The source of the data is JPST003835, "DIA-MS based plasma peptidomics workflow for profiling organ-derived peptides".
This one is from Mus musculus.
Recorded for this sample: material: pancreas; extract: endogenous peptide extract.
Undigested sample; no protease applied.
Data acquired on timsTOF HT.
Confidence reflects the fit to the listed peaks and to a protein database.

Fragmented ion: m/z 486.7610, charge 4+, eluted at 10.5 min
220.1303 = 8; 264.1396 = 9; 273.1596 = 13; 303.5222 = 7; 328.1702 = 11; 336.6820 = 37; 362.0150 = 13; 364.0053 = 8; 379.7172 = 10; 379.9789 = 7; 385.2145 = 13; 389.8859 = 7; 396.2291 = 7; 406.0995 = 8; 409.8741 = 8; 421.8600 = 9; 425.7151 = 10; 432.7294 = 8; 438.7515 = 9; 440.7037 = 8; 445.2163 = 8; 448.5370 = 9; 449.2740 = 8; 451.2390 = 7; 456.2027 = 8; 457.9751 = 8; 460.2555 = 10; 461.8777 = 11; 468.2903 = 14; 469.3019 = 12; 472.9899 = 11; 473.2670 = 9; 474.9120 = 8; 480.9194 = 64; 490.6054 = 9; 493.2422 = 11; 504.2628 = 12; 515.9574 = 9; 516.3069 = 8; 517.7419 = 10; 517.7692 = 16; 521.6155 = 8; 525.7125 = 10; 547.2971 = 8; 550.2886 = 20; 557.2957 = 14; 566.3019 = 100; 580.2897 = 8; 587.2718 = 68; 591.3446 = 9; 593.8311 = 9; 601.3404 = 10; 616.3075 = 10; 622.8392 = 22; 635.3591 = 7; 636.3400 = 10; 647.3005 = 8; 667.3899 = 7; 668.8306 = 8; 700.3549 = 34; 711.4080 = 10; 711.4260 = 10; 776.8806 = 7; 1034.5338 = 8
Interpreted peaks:
- 566.30: y10^2+
- 587.27: b5
- 700.35: b6
- 622.84: y11^2+
- 517.77: y9^2+
- 557.30: y10-H2O^2+
- 468.29: y4
- 504.26: b9-H2O^2+
- 711.41: y6
- 460.26: y8^2+
- 1034.53: y9
Best hit: GMRNQILPDAHKDHALK - probable, 90%
Modifications: none
Precursor mass error: -0.5 ppm
Intensity explained: 35%
Backbone bonds with an ion: 7 of 16
Source protein: Autophagy-related protein 2 homolog A (Atg2a, Q6P4T0)
Protein positions: 1890-1906
Observed mass: 1943.015 Da
Residues the ladder does not order: G1-Q5, A10-H11, K12-D13, H14-K17